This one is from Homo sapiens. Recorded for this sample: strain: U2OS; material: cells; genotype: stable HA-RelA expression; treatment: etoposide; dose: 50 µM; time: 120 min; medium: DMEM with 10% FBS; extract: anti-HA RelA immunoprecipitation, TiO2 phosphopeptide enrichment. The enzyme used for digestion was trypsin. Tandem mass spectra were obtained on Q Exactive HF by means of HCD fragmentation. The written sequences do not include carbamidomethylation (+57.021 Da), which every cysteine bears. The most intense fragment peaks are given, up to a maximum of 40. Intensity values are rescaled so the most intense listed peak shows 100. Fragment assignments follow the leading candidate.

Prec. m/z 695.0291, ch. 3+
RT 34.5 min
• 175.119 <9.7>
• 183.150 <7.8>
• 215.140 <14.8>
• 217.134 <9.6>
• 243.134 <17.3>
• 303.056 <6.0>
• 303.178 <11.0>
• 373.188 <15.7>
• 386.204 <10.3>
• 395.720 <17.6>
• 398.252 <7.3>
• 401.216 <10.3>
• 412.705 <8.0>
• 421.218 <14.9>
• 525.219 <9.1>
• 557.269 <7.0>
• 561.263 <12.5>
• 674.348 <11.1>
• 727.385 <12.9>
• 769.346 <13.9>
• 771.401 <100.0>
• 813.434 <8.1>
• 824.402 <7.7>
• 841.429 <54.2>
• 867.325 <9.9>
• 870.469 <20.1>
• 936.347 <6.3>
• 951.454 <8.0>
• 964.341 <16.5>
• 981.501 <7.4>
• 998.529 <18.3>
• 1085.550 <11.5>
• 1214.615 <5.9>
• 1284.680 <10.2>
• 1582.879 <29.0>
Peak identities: 175.119 is y1+, 303.178 is y2+, 561.263 is y4+, 674.348 is y5+, 771.401 is y6+, 386.204 is y6++, 870.469 is y7+, 998.529 is y8+, 398.252 is b3+, 727.385 is b6+, 841.429 is b7+, 421.218 is b7++, 1085.550 is b9+, 981.501 is y8-NH3+, 824.402 is b7-NH3+, 412.705 is b7-NH3++, 813.434 is a7+, 215.140 is internal IE-CO, 243.134 is internal IE, 373.188 is internal PFQ
Top hit: RIQTNNNPFQVPIEEQR
Match confidence: 0.99
Bond coverage: 10 of 16 | From protein: Transcription factor p65 (RELA, Q04206) | Organism: Homo sapiens | Termini: one end was not made by the enzyme | Residues the ladder does not order: R1-Q3, T4-N6, P8-F9